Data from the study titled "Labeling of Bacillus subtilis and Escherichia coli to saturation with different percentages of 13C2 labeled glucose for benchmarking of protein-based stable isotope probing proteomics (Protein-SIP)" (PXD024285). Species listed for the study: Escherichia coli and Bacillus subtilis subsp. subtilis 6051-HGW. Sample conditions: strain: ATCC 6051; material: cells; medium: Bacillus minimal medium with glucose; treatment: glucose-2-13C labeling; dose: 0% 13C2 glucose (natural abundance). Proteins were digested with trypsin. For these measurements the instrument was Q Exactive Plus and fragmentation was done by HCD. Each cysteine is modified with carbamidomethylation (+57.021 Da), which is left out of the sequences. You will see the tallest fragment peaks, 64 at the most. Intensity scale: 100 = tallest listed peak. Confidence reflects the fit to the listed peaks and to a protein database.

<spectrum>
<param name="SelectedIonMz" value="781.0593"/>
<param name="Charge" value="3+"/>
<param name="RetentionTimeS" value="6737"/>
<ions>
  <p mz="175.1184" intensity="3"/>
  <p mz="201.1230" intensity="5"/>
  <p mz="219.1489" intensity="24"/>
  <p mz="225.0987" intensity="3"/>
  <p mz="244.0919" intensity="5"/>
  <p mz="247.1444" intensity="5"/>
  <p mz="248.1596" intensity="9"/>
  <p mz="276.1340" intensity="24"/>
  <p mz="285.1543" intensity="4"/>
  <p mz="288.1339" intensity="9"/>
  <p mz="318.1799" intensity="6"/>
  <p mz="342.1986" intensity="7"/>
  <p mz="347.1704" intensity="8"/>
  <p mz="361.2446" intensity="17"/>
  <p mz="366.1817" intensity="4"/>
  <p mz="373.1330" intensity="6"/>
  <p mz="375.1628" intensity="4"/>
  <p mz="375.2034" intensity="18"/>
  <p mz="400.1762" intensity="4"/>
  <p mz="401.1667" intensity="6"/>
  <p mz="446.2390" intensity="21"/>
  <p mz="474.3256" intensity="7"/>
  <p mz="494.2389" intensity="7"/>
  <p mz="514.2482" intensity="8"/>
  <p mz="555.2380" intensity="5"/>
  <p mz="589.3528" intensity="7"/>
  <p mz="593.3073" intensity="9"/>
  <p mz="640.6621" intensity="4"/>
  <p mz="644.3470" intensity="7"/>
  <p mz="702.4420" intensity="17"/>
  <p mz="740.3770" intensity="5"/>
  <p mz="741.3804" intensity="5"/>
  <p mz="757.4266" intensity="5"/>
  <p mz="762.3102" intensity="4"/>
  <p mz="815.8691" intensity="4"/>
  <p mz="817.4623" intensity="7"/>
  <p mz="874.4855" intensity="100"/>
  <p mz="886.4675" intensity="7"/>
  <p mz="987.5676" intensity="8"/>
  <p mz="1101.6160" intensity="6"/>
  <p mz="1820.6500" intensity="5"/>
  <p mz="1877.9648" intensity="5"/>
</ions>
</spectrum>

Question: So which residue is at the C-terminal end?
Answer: That is lysine (K).

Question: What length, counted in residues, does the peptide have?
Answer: Number of residues: 20.

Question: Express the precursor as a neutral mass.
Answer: Multiplying (m/z − 1.00728) by 3 gives a neutral mass of 2340.156 Da.

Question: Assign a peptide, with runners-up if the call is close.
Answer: VFQAFFQEDQNIGDIDILTK 99%

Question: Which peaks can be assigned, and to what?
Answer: a(2) 219.1489; internal-DQ 244.0919; b(2) 247.1444; y(2) 248.1596; internal-FQ 276.1340; internal-NIG 285.1543; internal-FQA 347.1704; y(3) 361.2446; internal-AFF 366.1817; internal-QED 373.1330; b(3) 375.2034; internal-GDID 401.1667; b(4) 446.2390; y(4) 474.3256; internal-FQAF 494.2389; y(5) 589.3528; b(5) 593.3073; y(6) 702.4420; b(6) 740.3770; y(7) 817.4623; y(8) 874.4855; y(9) 987.5676; y(10) 1101.6160